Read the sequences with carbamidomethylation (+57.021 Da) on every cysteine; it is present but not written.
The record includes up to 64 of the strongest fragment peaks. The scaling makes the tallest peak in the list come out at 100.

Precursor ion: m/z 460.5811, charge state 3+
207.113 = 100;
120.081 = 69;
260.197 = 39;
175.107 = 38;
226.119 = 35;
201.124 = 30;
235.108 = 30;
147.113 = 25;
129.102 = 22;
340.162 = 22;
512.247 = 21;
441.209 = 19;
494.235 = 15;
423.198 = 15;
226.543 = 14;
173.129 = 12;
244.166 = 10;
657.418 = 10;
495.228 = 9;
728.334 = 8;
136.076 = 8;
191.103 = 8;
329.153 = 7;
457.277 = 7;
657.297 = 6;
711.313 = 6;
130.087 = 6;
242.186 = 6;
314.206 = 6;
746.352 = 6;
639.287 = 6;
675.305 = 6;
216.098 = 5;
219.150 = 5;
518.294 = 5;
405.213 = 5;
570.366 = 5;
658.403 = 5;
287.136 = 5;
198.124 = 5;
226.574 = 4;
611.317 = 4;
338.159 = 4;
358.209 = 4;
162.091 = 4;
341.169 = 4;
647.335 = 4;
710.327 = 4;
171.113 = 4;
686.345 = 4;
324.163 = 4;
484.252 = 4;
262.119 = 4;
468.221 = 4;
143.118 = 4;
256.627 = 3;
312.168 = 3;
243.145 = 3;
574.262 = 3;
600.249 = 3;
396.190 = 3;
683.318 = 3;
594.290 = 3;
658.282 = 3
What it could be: {"NRITFTEITER": 0.90}
Elemental formula: C59H98N18O20 | Mass error: +0.7 ppm | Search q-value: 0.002 | Measured neutral mass: 1378.721 Da
Peaks accounted for:
immonium F: 120.081
y4: 518.294
y3: 405.213
y2-NH3: 287.136
y5: 647.335
b4^2: 243.145

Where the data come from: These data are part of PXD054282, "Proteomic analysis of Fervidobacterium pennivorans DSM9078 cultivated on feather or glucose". The sample was prepared from Fervidobacterium pennivorans DSM 9078. The sample: strain: DSM 9078; genome: CP003260. The peptides result from digestion with trypsin. Note that the instrument was Orbitrap Exploris 480.